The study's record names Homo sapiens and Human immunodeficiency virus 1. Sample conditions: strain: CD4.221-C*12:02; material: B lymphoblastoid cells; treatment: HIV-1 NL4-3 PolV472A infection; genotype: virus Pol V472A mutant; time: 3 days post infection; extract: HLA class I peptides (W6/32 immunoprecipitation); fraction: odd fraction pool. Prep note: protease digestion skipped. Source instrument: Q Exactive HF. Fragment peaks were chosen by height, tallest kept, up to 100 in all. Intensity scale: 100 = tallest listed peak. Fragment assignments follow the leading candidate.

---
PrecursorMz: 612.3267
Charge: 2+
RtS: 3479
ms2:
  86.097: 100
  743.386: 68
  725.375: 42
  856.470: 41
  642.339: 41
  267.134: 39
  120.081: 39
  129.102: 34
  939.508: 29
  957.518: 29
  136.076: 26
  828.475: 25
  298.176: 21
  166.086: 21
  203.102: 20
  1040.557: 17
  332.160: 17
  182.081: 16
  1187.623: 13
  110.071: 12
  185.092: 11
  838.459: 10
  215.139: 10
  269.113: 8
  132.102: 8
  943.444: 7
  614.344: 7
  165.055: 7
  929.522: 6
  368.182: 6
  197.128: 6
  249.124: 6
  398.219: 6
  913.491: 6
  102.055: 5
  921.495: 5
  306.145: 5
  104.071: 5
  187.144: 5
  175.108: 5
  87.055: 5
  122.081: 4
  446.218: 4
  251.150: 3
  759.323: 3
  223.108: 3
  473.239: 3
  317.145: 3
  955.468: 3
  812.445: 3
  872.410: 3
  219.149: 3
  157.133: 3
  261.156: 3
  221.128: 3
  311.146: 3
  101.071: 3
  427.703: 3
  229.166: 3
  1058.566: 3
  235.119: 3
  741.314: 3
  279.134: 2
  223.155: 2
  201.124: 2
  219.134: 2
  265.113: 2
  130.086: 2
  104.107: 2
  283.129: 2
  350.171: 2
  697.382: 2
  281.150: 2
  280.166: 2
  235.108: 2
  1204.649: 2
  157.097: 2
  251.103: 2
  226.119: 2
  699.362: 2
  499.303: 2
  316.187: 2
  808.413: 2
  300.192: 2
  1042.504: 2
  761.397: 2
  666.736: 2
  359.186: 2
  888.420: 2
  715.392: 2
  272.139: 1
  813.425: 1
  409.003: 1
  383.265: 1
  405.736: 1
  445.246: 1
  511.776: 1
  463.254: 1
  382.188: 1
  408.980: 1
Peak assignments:
* 166.086 = y1 +F
* 267.134 = y2 +T
* 368.182 = y3 +T
* 359.186 = b3 +RAM
* 446.218 = b4 +S
* 272.139 = b5(2+) +P
* 642.339 = b6 +V
* 743.386 = b7 +T
* 856.470 = b8 +I
* 957.518 = b9 +T
* 1058.566 = b10 +T
* 249.124 = y2-H2O
* 350.171 = y3-H2O
* 463.254 = y4-H2O
* 725.375 = b7-H2O
* 838.459 = b8-H2O
* 939.508 = b9-H2O
* 1040.557 = b10-H2O
* 614.344 = a6
* 715.392 = a7
* 828.475 = a8
* 929.522 = a9
* 157.097 = internal SP-CO
* 175.108 = internal TT-CO
* 185.092 = internal SP
* 187.144 = internal TI-CO
* 197.128 = internal PV
* 201.124 = internal VT
* 203.102 = internal TT
* 215.139 = internal TI
* 280.166 = internal PVT-H2O
* 298.176 = internal PVT
* 316.187 = internal TIT
* 86.097 = imm(L/I)
* 120.081 = imm(F)
Interpretation: RAMSPVTITTF (prob. 0.99)
Precursor error: +0.7 ppm
Matched intensity: 68%
Cleavages seen: 8 of 10
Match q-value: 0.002
Source protein: Filamin-A-interacting protein 1 (FILIP1, Q7Z7B0)
Residues: 976-986
Taxon: Homo sapiens
Neutral mass: 1222.639 Da
Stretches of unproven order: R1-M3